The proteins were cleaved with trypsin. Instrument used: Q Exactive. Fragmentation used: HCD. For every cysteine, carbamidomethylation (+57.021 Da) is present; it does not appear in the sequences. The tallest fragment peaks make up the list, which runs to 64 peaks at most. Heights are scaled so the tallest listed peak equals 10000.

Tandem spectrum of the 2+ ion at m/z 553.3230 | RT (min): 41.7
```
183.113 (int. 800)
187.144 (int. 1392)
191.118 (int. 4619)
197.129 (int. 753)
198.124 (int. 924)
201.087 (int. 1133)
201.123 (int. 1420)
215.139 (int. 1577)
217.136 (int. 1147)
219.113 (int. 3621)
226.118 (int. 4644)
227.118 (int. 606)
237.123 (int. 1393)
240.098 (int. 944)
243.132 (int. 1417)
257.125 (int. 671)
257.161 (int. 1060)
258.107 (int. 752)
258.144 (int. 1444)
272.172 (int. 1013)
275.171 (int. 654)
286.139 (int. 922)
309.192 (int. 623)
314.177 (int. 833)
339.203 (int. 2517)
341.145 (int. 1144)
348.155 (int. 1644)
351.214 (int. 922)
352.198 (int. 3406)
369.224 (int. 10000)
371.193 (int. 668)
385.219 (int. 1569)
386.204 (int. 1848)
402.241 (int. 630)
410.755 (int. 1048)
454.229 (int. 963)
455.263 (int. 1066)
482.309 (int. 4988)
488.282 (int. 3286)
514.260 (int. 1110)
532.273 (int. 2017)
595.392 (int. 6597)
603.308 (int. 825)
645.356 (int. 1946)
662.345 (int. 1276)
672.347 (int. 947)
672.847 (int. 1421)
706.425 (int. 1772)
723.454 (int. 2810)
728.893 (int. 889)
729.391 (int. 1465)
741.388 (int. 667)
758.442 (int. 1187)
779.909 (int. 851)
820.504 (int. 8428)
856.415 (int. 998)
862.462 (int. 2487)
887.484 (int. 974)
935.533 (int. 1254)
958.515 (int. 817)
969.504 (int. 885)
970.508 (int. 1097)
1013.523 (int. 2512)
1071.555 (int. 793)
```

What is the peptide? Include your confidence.
AVDPQLLPPR
Confidence: confident

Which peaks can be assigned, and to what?
272.172 y2+
369.224 y3+
482.309 y4+
595.392 y5+
723.454 y6+
820.504 y7+
410.755 y7++
935.533 y8+
286.139 b3+
351.214 y3-H2O+
352.198 y3-NH3+
706.425 y6-NH3+
402.241 y7-NH3++
258.144 a3+
339.203 int. PQL
341.145 int. DPQ
454.229 int. DPQL

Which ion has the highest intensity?
m/z 369.224 is identified as y3+, representing the last 3 residues (PPR), charge 1+.